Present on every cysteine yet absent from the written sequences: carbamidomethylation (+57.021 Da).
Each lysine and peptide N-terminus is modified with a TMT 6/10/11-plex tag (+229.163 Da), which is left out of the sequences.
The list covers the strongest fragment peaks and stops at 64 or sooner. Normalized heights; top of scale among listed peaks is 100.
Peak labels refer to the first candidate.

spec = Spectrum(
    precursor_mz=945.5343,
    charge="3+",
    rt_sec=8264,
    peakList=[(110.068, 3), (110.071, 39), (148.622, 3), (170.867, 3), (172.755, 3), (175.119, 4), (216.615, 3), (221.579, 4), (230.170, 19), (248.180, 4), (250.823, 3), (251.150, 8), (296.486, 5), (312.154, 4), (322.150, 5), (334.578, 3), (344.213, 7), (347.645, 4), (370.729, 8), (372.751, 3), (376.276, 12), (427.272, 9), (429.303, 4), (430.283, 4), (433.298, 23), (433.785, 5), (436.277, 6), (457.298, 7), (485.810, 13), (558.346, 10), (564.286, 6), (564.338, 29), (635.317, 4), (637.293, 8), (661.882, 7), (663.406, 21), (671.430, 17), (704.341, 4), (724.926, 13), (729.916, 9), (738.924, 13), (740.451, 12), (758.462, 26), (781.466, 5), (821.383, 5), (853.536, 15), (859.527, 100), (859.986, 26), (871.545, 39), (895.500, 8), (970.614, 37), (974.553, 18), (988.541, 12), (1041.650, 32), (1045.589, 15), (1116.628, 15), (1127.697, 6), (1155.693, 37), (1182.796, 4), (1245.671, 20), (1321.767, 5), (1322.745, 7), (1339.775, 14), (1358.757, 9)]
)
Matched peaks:
- y1 +K, 376.276
- y2 +G, 433.298
- y3 +M, 564.338
- y4 +V, 663.406
- y6 +PV, 859.527
- y7 +D, 974.553
- y8 +A, 1045.589
- y9 +A, 1116.628
- y10 +E, 1245.671
- y11 +L, 1358.757
- b1 +N, 344.213
- b2 +I, 457.298
- b3 +T, 558.346
- b4 +L, 671.430
- b5 +S, 758.462
- b6 +L, 871.545
- b7 +V, 970.614
- b8 +A, 1041.650
- b9 +N, 1155.693
- b11 +PS, 1339.775
- b12²⁺ +H, 738.924
- b14²⁺ +LE, 859.986
- b15²⁺ +A, 895.500
- b17²⁺ +AD, 988.541
- b5-H2O, 740.451
- b6-H2O, 853.536
- b11-H2O, 1321.767
- b11-NH3, 1322.745
- b12-H2O²⁺, 729.916
- a2, 429.303
- a9, 1127.697
- internal HL, 251.150
- internal DPV, 312.154
- internal PSH, 322.150
- internal PSHLEA, 635.317
- imm(H), 110.071
- whole tag, 230.170
Call: NITLSLVANPSHLEAADPVVMGK 0.99
Precursor error: +1.2 ppm | Bond coverage: 20 of 22 | Source protein: 2-oxoglutarate dehydrogenase complex component E1 (OGDH, A0ABI7XWC9) | Protein's organism: Felis catus | Observed mass: 2833.581 Da | Stretches of unproven order: P10-S11, P18-V19

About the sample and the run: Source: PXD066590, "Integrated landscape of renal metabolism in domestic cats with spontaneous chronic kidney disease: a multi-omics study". The biological material was derived from Felis catus. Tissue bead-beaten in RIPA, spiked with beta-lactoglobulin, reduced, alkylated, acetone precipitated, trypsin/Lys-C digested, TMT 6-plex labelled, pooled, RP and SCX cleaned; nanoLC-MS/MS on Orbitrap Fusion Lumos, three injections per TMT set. Digested with trypsin. Mass spectrometer: Orbitrap Fusion Lumos.